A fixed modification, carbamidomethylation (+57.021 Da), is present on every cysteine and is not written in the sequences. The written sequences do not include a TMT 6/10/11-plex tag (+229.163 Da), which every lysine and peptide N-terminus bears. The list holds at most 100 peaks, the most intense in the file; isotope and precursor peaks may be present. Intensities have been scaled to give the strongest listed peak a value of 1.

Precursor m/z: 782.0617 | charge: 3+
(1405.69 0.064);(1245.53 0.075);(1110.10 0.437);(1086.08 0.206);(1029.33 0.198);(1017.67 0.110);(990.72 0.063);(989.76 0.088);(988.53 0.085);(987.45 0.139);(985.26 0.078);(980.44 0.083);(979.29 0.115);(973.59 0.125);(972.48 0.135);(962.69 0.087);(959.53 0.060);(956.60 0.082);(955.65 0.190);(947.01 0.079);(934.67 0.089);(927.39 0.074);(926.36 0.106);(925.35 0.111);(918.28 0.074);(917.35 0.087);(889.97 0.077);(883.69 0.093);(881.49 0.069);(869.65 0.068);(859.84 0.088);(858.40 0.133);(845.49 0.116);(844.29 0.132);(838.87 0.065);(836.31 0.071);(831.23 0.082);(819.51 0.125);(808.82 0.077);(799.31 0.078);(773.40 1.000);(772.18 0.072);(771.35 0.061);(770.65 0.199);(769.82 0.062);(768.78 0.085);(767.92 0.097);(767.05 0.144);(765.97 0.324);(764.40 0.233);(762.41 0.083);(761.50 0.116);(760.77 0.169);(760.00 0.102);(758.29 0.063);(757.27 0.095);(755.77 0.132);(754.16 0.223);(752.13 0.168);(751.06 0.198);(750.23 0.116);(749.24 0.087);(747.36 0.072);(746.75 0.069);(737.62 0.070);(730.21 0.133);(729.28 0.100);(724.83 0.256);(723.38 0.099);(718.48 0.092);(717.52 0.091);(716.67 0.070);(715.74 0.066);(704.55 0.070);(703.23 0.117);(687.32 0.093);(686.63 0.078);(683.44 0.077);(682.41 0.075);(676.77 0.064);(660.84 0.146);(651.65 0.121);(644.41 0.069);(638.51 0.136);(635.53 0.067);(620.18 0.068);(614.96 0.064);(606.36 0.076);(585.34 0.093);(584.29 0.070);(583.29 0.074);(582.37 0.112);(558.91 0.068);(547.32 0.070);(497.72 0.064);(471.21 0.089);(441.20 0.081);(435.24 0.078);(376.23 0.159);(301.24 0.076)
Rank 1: LLETTAEEQQQDFM(ox)FLR
Estimated probability: 90%
Mods: oxidation on M14
Formula: C100[13C]4H163N24[15N]O34S
Theoretical neutral mass: 2343.1620 Da
Mass error: +0.6 ppm
Matched intensity: 14%
Identified fragments:
m/z 435.24: y(3)
m/z 558.91: b(8)++
m/z 582.37: y(4)
m/z 585.34: b(3)
m/z 614.96: y(9)++
m/z 729.28: y(5)
m/z 751.06: b(11)++
m/z 799.31: b(12)-H2O++
m/z 844.29: y(6)
m/z 858.40: b(6)
m/z 955.65: b(14)++
m/z 972.48: y(7)
m/z 987.45: b(7)
m/z 988.53: b(7) M+1

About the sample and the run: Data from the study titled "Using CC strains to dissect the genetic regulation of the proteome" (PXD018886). Sample from Mus musculus. The sample: material: liver; strain: Collaborative Cross inbred strains (mixed); mixed: 10 Collaborative Cross mice of both sexes plus pooled reference channel. Proteins were proteolysed with trypsin. Spectra from Orbitrap Fusion Lumos, fragmentation method CID. Low-resolution MS/MS; allow 0.5 m/z on fragment masses.